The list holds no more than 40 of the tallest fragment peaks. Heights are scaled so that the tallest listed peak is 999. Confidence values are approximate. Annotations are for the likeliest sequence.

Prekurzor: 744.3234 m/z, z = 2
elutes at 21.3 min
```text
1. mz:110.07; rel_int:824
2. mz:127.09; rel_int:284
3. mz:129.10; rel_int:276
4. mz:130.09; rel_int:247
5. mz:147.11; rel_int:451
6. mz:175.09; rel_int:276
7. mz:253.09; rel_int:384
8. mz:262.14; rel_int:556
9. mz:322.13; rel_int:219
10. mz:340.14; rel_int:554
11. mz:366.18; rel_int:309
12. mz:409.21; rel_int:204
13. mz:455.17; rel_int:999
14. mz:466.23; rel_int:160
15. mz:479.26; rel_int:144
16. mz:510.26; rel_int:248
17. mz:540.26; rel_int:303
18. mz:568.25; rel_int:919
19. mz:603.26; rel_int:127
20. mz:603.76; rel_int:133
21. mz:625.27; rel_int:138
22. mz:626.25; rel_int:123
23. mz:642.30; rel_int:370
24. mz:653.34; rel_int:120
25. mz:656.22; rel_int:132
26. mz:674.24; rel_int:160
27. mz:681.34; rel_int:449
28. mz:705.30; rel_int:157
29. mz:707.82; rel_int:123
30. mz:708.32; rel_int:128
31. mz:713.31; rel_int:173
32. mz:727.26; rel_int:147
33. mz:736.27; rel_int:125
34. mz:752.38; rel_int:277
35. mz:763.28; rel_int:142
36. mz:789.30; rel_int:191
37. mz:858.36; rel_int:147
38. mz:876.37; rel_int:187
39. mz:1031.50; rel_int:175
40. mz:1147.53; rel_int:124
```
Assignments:
mz,ion
147.11,y1
262.14,y2
409.21,y3
510.26,y4
736.27,y6
340.14,b3
455.17,b4
568.25,b5
681.34,b6
752.38,b7
129.10,y1-H2O
130.09,y1-NH3
789.30,y7-H2O
322.13,b3-H2O
175.09,a2
540.26,a5
653.34,a6
253.09,internal HD
366.18,internal HDI
479.26,internal HDII
110.07,imm H
First choice: AMHDIIASDTFDK plus an aluminium ion in place of three protons (+23.958 Da), site not determined (probable, 90%)

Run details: Sample: Escherichia coli. Escherichia coli Spy chaperone was purified and analysed by mass spectrometry for methionine oxidation. Purified Spy was left untreated, oxidised in vitro with H2O2, or oxidised and then treated with MsrP. The design tests whether MsrP reduces Spy methionine sulfoxide. Protease: trypsin. Instrument of acquisition: Orbitrap Astral.